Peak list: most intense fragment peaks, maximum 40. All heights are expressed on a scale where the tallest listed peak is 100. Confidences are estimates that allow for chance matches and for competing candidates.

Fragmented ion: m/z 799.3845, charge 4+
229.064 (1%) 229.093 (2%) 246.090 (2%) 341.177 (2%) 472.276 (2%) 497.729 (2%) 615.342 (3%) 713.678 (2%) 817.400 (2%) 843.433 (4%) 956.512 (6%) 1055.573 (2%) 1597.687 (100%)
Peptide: MNNGDVDLTSDRYSMVGGNLVINNPDKQK 60% / other 40%
Peaks accounted for: 615.342 [y5+] | 843.433 [y7+] | 956.512 [y8+] | 1055.573 [y9+] | 246.090 [b2+] | 229.064 [b2-NH3+]

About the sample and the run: Sample: Homo sapiens. Experimental condition: material: cerebrospinal fluid. Proteins were digested with trypsin. The peptides were measured on Q Exactive. The software merged each recognised isotope cluster into one peak at charge 1.